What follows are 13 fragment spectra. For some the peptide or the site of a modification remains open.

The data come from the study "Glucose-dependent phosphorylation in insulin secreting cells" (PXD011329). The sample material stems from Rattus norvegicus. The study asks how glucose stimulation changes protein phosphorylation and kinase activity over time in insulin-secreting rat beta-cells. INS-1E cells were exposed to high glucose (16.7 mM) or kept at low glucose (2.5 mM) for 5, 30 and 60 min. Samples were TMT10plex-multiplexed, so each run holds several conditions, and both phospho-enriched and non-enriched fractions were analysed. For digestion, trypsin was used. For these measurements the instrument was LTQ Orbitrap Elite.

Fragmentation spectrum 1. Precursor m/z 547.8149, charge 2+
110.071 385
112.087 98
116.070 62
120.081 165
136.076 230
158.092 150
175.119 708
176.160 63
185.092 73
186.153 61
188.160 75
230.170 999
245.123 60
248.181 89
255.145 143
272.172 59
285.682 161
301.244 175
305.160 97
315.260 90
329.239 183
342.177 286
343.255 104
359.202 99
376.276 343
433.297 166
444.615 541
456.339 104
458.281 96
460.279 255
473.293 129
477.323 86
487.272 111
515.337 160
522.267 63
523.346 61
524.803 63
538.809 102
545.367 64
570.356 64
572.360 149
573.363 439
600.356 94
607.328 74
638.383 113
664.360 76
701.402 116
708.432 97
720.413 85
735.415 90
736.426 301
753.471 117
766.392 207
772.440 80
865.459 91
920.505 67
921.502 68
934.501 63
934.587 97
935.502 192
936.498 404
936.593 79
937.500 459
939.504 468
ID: [+229.1629]-VMLYPSR [0.95]
Formula: C47[13C]4H84N11[15N]O12S | Share of listed intensity explained: 42% | Backbone bonds with an ion: 5 of 6 | Measured neutral mass: 1093.615 Da
Peak assignments: y1 = 175.119, y3 = 359.202, y4 = 522.267, y6 = 766.392, b1 = 329.239, b2 = 460.279, b3 = 573.363, b4 = 736.426, b6 = 920.505, y1-NH3 = 158.092, y2-NH3 = 245.123, y3-NH3 = 342.177, a1 = 301.244, a3 = 545.367, a4 = 708.432, parent-H2O++ = 538.809, R-NH3 immonium = 112.087, Y immonium = 136.076, tag ion = 230.170, b6 isotope = 921.502

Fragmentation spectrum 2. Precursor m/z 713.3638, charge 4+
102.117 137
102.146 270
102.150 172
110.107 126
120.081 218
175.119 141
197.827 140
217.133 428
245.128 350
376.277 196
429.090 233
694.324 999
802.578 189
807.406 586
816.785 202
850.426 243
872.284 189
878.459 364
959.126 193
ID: [+229.1629]-DFSDLAPFITEGLEVHFVEHYR [0.60]
Measured neutral mass: 2849.426 Da
Peak assignments: y1 = 175.119, y6 = 850.426, b4 = 694.324, b5 = 807.406, b6 = 878.459, internal PF-CO = 217.133, internal PF = 245.128, F immonium = 120.081

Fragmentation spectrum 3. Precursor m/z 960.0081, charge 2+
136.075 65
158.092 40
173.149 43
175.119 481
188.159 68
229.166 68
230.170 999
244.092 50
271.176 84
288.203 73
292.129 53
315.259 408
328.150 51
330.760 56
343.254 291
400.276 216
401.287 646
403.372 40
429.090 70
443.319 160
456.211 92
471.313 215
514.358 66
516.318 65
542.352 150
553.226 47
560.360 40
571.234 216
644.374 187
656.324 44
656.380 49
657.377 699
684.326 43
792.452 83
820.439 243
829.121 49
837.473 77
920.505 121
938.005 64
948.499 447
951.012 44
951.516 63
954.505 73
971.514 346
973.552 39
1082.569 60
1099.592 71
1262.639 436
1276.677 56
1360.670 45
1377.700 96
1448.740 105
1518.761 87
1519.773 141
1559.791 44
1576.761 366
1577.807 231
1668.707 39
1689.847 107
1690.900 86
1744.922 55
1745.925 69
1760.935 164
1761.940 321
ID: [+229.1629]-IGAADYQPTEQDILR [0.99]
Formula: C81[13C]4H136N21[15N]O28 | Share of listed intensity explained: 72% | Backbone bonds with an ion: 12 of 14 | Taxon: Rattus norvegicus | Measured neutral mass: 1918.002 Da
Peak assignments: y1 = 175.119, y2 = 288.203, y3 = 401.287, y4 = 516.318, y5 = 644.374, y8 = 971.514, y10 = 1262.639, y14 = 1576.761, b1 = 343.254, b2 = 400.276, b3 = 471.313, b4 = 542.352, b5 = 657.377, b6 = 820.439, b7 = 948.499, y1-NH3 = 158.092, y2-NH3 = 271.176, a1 = 315.259, a3 = 443.319, a4 = 514.358, a7 = 920.505, internal QD = 244.092, internal YQ = 292.129, internal PTE = 328.150, internal QPTE = 456.211, internal PTEQD = 571.234, Y immonium = 136.075, tag ion = 230.170

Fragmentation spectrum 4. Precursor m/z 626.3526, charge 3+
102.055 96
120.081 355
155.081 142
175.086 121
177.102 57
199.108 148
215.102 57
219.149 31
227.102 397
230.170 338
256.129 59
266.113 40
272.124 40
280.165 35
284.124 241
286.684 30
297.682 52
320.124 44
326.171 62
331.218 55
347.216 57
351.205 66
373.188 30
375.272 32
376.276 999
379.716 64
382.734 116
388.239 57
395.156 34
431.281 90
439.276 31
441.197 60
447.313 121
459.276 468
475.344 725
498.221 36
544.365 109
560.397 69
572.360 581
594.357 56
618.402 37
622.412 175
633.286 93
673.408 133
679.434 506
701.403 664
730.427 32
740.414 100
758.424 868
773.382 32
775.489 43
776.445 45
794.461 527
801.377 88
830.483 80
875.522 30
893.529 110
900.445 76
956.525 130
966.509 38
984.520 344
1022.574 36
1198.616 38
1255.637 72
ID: [+229.1629]-TGALEGPEVDGFVK[+229.1629] [0.99]
Formula: C79[13C]8H139N17[15N]2O26 | Share of listed intensity explained: 86% | Backbone bonds with an ion: 13 of 13 | Taxon: Rattus norvegicus | Measured neutral mass: 1876.036 Da
Peak assignments: y1 = 376.276, y2 = 475.344, y3 = 622.412, y4 = 679.434, y5 = 794.461, y6 = 893.529, y7 = 1022.574, b1 = 331.218, b2 = 388.239, b3 = 459.276, b4 = 572.360, b5 = 701.403, b6 = 758.424, b8 = 984.520, b10 = 1198.616, b11 = 1255.637, y5-H2O = 776.445, y6-H2O = 875.522, b6-H2O = 740.414, b8-H2O = 966.509, a3 = 431.281, a4 = 544.365, a5 = 673.408, a6 = 730.427, a8 = 956.525, internal GP = 155.081, internal PE-CO = 199.108, internal VD = 215.102, internal PE = 227.102, internal EGP-H2O = 266.113, internal VDG = 272.124, internal EGP = 284.124, internal DGF = 320.124, internal PEV = 326.171, internal PEVD = 441.197, internal PEVDG = 498.221, E immonium = 102.055, F immonium = 120.081, tag ion = 230.170

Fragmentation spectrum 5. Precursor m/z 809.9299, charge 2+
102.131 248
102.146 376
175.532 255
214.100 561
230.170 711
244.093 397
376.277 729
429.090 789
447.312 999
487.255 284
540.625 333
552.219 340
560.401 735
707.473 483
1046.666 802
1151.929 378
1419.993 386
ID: [+42.0106]-SADQEPLEFLAK[+229.1629] [0.90]
Formula: C70[13C]4H116N15[15N]O24 | Share of listed intensity explained: 45% | Backbone bonds with an ion: 4 of 11 | Taxon: Rattus norvegicus | Measured neutral mass: 1617.845 Da
Peak assignments: y1 = 376.277, y2 = 447.312, y3 = 560.401, y4 = 707.473, internal PLEF = 487.255, tag ion = 230.170

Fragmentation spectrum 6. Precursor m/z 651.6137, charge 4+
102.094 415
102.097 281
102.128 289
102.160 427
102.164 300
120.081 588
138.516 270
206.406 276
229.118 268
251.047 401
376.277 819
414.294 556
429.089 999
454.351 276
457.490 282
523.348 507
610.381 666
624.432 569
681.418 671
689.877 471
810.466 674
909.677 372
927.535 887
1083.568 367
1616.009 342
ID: [+229.1629]-LAPITSDPTEAAAVGAVEASFK[+229.1629] [0.90]
Formula: C111[13C]8H193N25[15N]2O37 | Share of listed intensity explained: 52% | Backbone bonds with an ion: 8 of 21 | Measured neutral mass: 2602.426 Da
Peak assignments: y1 = 376.277, y2 = 523.348, y3 = 610.381, y4 = 681.418, y5 = 810.466, b2 = 414.294, b4 = 624.432, b7 = 927.535, internal VE = 229.118, F immonium = 120.081

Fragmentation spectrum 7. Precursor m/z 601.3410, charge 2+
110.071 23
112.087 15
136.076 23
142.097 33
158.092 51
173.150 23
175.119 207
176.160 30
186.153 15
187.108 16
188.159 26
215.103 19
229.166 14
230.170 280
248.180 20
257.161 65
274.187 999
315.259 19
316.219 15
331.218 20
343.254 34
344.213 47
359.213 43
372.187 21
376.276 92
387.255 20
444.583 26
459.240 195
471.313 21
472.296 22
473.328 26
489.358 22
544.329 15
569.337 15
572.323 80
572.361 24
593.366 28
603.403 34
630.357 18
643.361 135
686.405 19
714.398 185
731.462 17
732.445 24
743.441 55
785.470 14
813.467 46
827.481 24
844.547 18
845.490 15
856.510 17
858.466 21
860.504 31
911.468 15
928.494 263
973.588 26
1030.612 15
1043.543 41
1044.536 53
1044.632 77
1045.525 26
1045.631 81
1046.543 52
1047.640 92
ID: [+229.1629]-NDLAAVDVR [0.99]
Formula: C48[13C]4H89N14[15N]O17 | Share of listed intensity explained: 69% | Backbone bonds with an ion: 8 of 8 | Measured neutral mass: 1200.667 Da
Peak assignments: y1 = 175.119, y2 = 274.187, y6 = 630.357, y7 = 743.441, y8 = 858.466, b1 = 344.213, b2 = 459.240, b3 = 572.323, b4 = 643.361, b5 = 714.398, b6 = 813.467, b7 = 928.494, y1-NH3 = 158.092, y2-NH3 = 257.161, y3-NH3 = 372.187, b7-NH3 = 911.468, a1 = 316.219, a3 = 544.329, a5 = 686.405, a6 = 785.470, internal VD-CO = 187.108, internal VD = 215.103, R-NH3 immonium = 112.087, tag ion = 230.170

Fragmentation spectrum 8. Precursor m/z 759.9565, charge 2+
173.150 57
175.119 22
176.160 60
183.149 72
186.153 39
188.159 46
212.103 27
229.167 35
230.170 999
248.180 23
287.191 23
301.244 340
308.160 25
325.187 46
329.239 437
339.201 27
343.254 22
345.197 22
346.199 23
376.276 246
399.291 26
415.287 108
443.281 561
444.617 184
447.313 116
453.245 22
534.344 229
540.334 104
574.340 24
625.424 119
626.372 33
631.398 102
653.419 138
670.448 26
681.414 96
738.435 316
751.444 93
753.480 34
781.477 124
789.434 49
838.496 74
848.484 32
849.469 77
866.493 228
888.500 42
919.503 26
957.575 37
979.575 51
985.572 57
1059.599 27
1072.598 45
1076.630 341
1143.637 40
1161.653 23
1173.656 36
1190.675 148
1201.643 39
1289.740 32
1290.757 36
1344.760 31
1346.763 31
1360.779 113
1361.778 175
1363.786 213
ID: [+229.1629]-VNPIQGFSAK[+229.1629] [0.99]
Formula: C64[13C]8H117N15[15N]2O18 | Share of listed intensity explained: 76% | Backbone bonds with an ion: 9 of 9 | Measured neutral mass: 1517.898 Da
Peak assignments: y1 = 376.276, y2 = 447.313, y3 = 534.344, y4 = 681.414, y5 = 738.435, y6 = 866.493, y7 = 979.575, y8 = 1076.630, y9 = 1190.675, b1 = 329.239, b2 = 443.281, b3 = 540.334, b4 = 653.419, b5 = 781.477, b6 = 838.496, b7 = 985.572, b8 = 1072.598, b9 = 1143.637, y6-H2O = 848.484, y6-NH3 = 849.469, y8-NH3 = 1059.599, y9-NH3 = 1173.656, a1 = 301.244, a2 = 415.287, a4 = 625.424, a5 = 753.480, a7 = 957.575, parent-NH3++ = 751.444, internal NP = 212.103, internal NPI = 325.187, internal PIQ = 339.201, internal NPIQ = 453.245, tag ion = 230.170

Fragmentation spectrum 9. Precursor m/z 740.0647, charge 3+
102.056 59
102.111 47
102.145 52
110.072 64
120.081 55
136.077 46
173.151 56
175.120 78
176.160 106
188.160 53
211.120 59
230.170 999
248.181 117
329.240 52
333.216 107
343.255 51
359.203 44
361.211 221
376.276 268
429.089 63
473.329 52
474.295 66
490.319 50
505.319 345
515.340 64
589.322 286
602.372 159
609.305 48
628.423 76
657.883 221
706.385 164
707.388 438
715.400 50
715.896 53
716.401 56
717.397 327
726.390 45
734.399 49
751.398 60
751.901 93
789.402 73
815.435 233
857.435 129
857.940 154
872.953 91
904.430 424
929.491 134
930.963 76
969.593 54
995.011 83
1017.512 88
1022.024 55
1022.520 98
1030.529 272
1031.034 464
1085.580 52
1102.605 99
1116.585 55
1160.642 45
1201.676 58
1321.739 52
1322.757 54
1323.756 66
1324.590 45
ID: [+229.1629]-MLDAEDIVGTARPDEK[+229.1629] [0.99]
Formula: C89[13C]8H162N22[15N]2O32S | Share of listed intensity explained: 61% | Backbone bonds with an ion: 10 of 15 | Measured neutral mass: 2217.172 Da
Peak assignments: y1 = 376.276, y2 = 505.319, y4 = 717.397, y4++ = 359.203, y8 = 1102.605, y9 = 1201.676, y10++ = 657.883, y11++ = 715.400, y13++ = 815.435, y14++ = 872.953, y15++ = 929.491, b1 = 361.211, b2 = 474.295, b3 = 589.322, b5 = 789.402, b6 = 904.430, b7 = 1017.512, b8 = 1116.585, b12++ = 751.398, b14++ = 857.435, y8-NH3 = 1085.580, y11-H2O++ = 706.385, a1 = 333.216, E immonium = 102.056, tag ion = 230.170, y11++ isotope = 715.896, y11++ 2nd isotope = 716.401, b12++ isotope = 751.901, b14++ isotope = 857.940

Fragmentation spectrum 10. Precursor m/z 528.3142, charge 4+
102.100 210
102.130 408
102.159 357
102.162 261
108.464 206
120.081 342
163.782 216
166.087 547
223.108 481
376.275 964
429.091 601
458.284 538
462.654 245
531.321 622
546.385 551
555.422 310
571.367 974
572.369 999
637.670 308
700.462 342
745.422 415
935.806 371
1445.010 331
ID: [+229.1629]-MGLVDQLVDPLGPGIK[+229.1629] [0.90]
Formula: C90[13C]8H166N20[15N]2O26S | Share of listed intensity explained: 27% | Backbone bonds with an ion: 5 of 15 | Taxon: Rattus norvegicus | Measured neutral mass: 2109.228 Da
Peak assignments: y1 = 376.275, y3 = 546.385, y5 = 700.462, b3 = 531.321, b5 = 745.422

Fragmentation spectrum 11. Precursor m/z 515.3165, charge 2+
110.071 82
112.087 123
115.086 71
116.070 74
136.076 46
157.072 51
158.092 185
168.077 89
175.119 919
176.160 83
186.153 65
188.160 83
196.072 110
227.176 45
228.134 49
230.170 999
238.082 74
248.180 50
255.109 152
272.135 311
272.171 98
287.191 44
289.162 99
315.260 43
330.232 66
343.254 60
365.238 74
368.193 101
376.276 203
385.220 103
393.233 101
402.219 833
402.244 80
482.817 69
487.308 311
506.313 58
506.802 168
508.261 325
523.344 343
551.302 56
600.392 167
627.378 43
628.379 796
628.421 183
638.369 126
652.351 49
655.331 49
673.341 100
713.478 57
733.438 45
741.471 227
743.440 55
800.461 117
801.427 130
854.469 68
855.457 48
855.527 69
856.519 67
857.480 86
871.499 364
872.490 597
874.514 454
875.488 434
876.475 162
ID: [+229.1629]-GDLLLNR [0.95]
Formula: C42[13C]4H81N12[15N]O13 | Share of listed intensity explained: 50% | Backbone bonds with an ion: 5 of 6 | Taxon: Rattus norvegicus | Measured neutral mass: 1028.618 Da
Peak assignments: y1 = 175.119, y2 = 289.162, y3 = 402.244, y5 = 628.421, y6 = 743.440, b1 = 287.191, b2 = 402.219, b4 = 628.379, b5 = 741.471, y1-NH3 = 158.092, y2-NH3 = 272.135, y3-NH3 = 385.220, a3 = 487.308, a4 = 600.392, a5 = 713.478, parent-H2O++ = 506.313, parent-NH3++ = 506.802, R-NH3 immonium = 112.087, tag ion = 230.170

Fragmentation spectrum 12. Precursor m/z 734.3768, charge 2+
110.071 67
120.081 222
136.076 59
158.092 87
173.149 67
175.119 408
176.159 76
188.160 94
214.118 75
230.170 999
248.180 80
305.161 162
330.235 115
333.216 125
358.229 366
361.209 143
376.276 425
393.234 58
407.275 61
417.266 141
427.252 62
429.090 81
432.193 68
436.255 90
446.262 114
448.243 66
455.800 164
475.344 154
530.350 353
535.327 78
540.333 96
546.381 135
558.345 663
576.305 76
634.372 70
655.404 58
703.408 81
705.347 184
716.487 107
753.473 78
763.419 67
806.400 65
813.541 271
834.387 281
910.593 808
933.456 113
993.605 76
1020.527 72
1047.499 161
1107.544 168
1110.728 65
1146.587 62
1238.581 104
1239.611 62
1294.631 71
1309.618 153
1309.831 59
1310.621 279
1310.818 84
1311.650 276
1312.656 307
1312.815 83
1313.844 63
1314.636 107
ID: [+229.1629]-MSQEEVNVFR [0.99]
Formula: C60[13C]4H103N16[15N]O20S | Share of listed intensity explained: 33% | Backbone bonds with an ion: 9 of 9 | Taxon: Rattus norvegicus | Measured neutral mass: 1466.739 Da
Peak assignments: y1 = 175.119, y5 = 634.372, y6 = 763.419, y8 = 1020.527, y9 = 1107.544, b1 = 361.209, b2 = 448.243, b3 = 576.305, b4 = 705.347, b5 = 834.387, b6 = 933.456, b7 = 1047.499, b8 = 1146.587, y1-NH3 = 158.092, y2-NH3 = 305.161, a1 = 333.216, F immonium = 120.081, tag ion = 230.170

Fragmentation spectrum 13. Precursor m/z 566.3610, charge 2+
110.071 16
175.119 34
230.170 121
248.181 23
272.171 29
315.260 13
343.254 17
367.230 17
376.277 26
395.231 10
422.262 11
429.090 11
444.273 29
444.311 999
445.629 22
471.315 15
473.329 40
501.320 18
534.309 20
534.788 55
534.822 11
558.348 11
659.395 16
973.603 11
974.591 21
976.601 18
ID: [+229.1629]-LTGTGPK[+229.1629] [0.85]
Formula: C45[13C]8H92N10[15N]2O14 | Share of listed intensity explained: 16% | Backbone bonds with an ion: 4 of 6 | Measured neutral mass: 1130.707 Da
Peak assignments: y1 = 376.277, y2 = 473.329, y6++ = 395.231, b1 = 343.254, b3 = 501.320, b5 = 659.395, a1 = 315.260, tag ion = 230.170